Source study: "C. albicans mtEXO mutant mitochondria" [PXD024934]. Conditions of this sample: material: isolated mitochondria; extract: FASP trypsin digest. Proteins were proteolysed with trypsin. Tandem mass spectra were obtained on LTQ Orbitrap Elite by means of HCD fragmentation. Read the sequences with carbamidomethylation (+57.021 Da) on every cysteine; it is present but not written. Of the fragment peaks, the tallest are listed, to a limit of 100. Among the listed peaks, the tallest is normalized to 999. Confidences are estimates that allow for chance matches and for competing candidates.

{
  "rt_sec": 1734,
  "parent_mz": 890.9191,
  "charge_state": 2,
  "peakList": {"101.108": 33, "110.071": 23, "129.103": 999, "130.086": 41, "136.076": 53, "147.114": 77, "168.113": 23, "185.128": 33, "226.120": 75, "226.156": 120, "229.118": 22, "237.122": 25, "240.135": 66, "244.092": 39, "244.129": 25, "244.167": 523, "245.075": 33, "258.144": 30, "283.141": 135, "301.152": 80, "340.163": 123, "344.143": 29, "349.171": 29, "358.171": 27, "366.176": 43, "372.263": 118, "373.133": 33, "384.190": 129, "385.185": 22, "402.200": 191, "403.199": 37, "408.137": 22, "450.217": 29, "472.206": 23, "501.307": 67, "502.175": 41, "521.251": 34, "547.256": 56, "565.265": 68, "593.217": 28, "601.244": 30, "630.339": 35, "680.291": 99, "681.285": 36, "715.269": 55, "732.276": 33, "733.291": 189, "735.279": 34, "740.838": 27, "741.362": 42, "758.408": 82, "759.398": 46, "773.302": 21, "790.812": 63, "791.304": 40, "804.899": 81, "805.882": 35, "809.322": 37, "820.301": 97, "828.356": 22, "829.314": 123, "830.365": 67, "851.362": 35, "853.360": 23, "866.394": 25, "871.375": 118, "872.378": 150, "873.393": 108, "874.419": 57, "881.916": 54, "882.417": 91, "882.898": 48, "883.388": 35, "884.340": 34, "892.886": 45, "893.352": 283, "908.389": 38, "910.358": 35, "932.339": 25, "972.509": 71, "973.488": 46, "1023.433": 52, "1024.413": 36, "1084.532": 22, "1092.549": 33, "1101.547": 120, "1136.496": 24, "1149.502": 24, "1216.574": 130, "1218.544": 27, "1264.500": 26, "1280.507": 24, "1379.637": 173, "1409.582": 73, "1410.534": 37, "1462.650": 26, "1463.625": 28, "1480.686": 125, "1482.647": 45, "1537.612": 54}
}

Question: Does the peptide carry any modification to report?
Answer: No, none.

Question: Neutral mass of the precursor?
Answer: 1779.824 Da = 2 × (m/z − 1.00728).

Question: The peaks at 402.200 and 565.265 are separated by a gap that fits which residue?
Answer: Gap: 163.065 | Match: tyrosine (Y) | Residue mass: 163.063

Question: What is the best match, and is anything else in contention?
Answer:
- GDKTYDEVDQEEKPK: confident

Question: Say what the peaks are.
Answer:
- immonium K, 101.108
- y1-H2O, 129.103
- y1-NH3, 130.086
- immonium Y, 136.076
- y1, 147.114
- y2-H2O, 226.156
- internal EV, 229.118
- internal EK-H2O, 240.135
- internal DQ, 244.092
- internal DK, 244.129
- y2, 244.167
- internal EK, 258.144
- b3-H2O, 283.141
- b3, 301.152
- y3, 372.263
- b4-H2O, 384.190
- b4, 402.200
- internal EVDQ, 472.206
- y4, 501.307
- b5-H2O, 547.256
- b5, 565.265
- b6, 680.291
- y12++, 740.838
- y6, 758.408
- y13++, 804.899
- precursor-H2O++, 881.916
- precursor-H2O++ 13C, 882.417
- y8, 972.509
- b9, 1023.433
- y9-NH3, 1084.532
- y9, 1101.547
- y10, 1216.574
- y11, 1379.637
- b12, 1409.582
- y12, 1480.686

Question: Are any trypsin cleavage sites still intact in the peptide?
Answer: 1, after K3.